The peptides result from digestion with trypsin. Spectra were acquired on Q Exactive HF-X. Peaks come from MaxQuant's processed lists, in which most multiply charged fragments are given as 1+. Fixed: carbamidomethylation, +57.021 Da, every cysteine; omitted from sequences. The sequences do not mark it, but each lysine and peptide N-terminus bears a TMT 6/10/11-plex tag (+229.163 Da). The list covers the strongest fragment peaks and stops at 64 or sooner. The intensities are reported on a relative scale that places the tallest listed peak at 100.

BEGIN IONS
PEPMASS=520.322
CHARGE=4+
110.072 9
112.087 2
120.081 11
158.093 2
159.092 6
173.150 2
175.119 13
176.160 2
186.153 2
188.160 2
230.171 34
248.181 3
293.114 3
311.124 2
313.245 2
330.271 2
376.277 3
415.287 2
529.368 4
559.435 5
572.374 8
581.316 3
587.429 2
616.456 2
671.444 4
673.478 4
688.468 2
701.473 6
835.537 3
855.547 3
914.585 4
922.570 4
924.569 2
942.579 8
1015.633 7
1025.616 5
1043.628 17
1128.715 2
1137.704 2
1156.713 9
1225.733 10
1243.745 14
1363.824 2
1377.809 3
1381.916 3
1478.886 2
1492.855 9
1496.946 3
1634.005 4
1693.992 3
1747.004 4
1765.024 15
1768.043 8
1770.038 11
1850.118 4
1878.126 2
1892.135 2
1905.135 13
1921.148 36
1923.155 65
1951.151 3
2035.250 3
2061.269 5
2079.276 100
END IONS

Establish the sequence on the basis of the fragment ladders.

A precursor at m/z 520.322 with charge 4+ means a neutral mass of 2077.259 Da.

y series (read from the C-terminus; start 19.018, water plus a proton):
y1 175.119: +156.101 = R
y? 688.468: +513.349 = a gap that may be K(+229.16) + R (this step gives no order)
y? 835.537: +147.069 = F
y? 922.570: +87.033 = S
y? 1377.809: +455.239 = a gap of unknown composition
Interval from the last y ion to the full peptide (MH+): 700.46 = a gap that may be K(+229.16) + N, after taking off the terminal +229.16 (this step gives no order)

Here is the b series, read from the N-terminus and starting from a proton (1.007):
b1 587.429: +586.422 = K(+229.16) with the terminal +229.16
b? 701.473: +114.044 = a mass that would fit N, or G + G
b? 855.547: +154.074 = a gap that may be G + P (this step gives no order)
b? 942.579: +87.032 = S
b? 1043.628: +101.049 = T
b? 1156.713: +113.085 = L/I
b? 1243.745: +87.032 = S

These steps get as far as K<114.044><154.074>STLSF<513.349>R, leaving the gaps open. L = Leu or Ile.

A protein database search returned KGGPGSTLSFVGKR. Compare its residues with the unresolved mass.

114.044 Da is GG, whose residues add up to 114.043.
154.074 Da is PG, whose residues add up to 154.074.
513.349 Da is VGK[+229.1629], whose residues add up to 513.348.
Its calculated mass is 2077.262 Da, and the precursor gives 2077.259.

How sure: very high, 99%
Peak assignments:
| m/z | ion |
|---|---|
| 112.087 | immonium R-NH3 |
| 120.081 | immonium F |
| 158.093 | y1-NH3+ |
| 175.119 | y1+ |
| 230.171 | intact tag |
| 559.435 | a1+ |
| 572.374 | y3-NH3+ |
| 587.429 | b1+ |
| 616.456 | a2+ |
| 671.444 | y4-NH3+ |
| 673.478 | a3+ |
| 688.468 | y4+ |
| 701.473 | b3+ |
| 835.537 | y5+ |
| 855.547 | b5+ |
| 914.585 | a6+ |
| 922.570 | y6+ |
| 924.569 | b6-H2O+ |
| 942.579 | b6+ |
| 1015.633 | a7+ |
| 1025.616 | b7-H2O+ |
| 1043.628 | b7+ |
| 1128.715 | a8+ |
| 1156.713 | b8+ |
| 1225.733 | b9-H2O+ |
| 1243.745 | b9+ |
| 1377.809 | y11+ |